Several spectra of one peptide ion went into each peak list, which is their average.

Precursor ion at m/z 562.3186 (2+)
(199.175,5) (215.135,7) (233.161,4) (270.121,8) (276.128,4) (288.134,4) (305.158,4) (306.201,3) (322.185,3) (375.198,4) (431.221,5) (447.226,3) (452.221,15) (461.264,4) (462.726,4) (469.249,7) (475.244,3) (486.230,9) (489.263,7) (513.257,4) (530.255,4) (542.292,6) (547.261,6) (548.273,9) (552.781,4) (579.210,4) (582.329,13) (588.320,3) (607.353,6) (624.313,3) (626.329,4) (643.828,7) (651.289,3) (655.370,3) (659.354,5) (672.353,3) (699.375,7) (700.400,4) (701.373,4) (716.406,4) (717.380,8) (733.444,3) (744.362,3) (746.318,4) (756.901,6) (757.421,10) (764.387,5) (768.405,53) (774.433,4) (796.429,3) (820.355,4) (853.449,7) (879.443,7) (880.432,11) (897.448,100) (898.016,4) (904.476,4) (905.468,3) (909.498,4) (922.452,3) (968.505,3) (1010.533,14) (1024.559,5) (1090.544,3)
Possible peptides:
1. LLEWLFFR: confident
Chemical formula: C58H82N12O11; Calculated mass: 1122.6226 Da; Share of listed intensity explained: 52%; Backbone bonds with an ion: 6 of 7; Order not fixed by the main ion series: F7-R8
Identified fragments: 322.185 -> y2, 469.249 -> y3, 582.329 -> y4, 768.405 -> y5, 897.448 -> y6, 1010.533 -> y7, 542.292 -> b4, 655.370 -> b5, 305.158 -> y2-NH3, 452.221 -> y3-NH3, 879.443 -> y6-H2O, 880.432 -> y6-NH3, 199.175 -> a2, 447.226 -> WLF internal

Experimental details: The material is from Zea mays. Spectra were acquired by CID fragmentation.